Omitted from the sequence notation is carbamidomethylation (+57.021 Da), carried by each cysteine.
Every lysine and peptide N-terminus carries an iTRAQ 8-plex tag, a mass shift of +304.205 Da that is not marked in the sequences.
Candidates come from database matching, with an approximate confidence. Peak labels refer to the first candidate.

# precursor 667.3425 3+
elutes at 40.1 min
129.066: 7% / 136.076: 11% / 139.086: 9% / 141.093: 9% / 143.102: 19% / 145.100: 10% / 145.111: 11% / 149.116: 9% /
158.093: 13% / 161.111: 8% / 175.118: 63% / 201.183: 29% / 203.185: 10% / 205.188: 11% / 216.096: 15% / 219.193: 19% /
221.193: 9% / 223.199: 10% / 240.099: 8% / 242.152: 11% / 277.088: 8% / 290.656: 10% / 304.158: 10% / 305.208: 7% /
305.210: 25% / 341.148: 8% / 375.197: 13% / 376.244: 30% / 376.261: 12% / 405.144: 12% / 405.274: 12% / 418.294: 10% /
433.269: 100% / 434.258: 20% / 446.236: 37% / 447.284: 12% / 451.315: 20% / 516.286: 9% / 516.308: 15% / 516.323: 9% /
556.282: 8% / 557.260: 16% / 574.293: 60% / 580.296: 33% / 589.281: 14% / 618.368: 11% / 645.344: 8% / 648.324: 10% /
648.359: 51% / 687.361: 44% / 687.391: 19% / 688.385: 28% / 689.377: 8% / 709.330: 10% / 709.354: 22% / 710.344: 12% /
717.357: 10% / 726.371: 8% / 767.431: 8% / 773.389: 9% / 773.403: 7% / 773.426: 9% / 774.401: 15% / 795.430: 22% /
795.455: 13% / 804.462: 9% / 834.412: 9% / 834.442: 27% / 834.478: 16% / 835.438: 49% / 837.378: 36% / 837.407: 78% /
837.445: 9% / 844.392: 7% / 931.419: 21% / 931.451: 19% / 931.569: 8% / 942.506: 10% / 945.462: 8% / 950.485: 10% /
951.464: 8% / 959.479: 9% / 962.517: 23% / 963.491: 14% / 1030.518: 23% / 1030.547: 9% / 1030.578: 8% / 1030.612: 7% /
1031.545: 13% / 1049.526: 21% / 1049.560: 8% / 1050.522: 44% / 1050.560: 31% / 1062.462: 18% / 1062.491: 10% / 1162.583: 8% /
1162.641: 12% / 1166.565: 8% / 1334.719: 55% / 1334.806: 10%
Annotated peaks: {"y1+": 175.118, "y2+": 304.158, "y3+": 375.197, "y4+": 446.236, "y5+": 574.293, "y6+": 687.391, "y7+": 834.442, "y8+": 962.517, "y9+": 1049.526, "y10+": 1162.641, "b1+": 433.269, "b2+": 580.296, "b3+": 709.354, "b4+": 837.407, "b5+": 950.485, "y1-NH3+": 158.093, "y5-H2O+": 556.282, "y5-NH3+": 557.260, "y8-NH3+": 945.462, "y9-H2O+": 1031.545, "b2-CH4SO+": 516.308, "b4-CH4SO+": 773.403, "a1+": 405.274, "internal-M[Oxidation]EQ": 405.144, "tag ion": 305.210, "b4-CH4SO+ isotope": 774.401, "y7+ isotope": 835.438, "y9+ isotope": 1050.522}
Likeliest peptide: QM[Oxidation]EQISQFLQAAER with an M+1 precursor
Assignment confidence: fairly confident
Also possible: QM[Oxidation]QEIHRHALNM[Oxidation]R, doubtful
The fragments do not clearly separate these candidates.
Calculated mass: 1998.0147 Da | Intensity explained: 43% | Bonds covered: 13 of 13 | Neutral mass: 1999.006 Da (M+1 peak) | Residues whose order the peaks leave open: none

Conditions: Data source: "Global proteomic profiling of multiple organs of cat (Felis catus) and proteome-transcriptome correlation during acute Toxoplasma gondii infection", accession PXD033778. The biological source of the sample is Felis catus. Recorded for this sample: time: 7 days post-infection. The peptides result from digestion with trypsin. Spectrometer: TripleTOF 5600.